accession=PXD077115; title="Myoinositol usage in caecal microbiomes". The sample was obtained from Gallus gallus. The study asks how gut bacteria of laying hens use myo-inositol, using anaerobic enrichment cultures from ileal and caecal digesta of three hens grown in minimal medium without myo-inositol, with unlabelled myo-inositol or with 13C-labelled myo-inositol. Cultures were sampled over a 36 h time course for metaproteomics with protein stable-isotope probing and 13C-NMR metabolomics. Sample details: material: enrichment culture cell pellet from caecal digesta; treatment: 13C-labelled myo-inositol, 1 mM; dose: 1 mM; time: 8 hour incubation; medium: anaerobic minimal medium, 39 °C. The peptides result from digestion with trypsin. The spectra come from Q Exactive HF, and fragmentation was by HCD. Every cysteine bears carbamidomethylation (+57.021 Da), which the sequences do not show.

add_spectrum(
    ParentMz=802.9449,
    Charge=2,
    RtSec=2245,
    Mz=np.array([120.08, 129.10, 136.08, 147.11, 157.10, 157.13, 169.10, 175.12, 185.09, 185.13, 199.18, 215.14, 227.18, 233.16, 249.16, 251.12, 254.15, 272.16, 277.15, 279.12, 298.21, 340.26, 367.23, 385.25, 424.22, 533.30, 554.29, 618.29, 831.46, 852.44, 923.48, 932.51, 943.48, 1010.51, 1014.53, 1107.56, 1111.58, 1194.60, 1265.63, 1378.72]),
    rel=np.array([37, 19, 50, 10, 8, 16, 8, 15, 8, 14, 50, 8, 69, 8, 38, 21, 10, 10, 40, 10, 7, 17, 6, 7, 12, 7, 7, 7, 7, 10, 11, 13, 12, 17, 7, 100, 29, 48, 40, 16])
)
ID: LLLASPSACYQLLR
P(correct): 99%
Mods: only the fixed ones
Bonds covered: 8 of 13
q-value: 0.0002
Neutral mass: 1603.875 Da
Identified fragments: y1 (175.12); y6 (852.44); y7 (923.48); y8 (1010.51); y9 (1107.56); y9++ (554.29); y10 (1194.60); y11 (1265.63); y12 (1378.72); b2 (227.18); b3 (340.26); a2 (199.18); int SP-CO (157.10); int LA-CO (157.13); int SP (185.09); int LA (185.13); int LAS-H2O (254.15); int LAS (272.16); int LLA (298.21); int LLAS (385.25); Y immonium (136.08)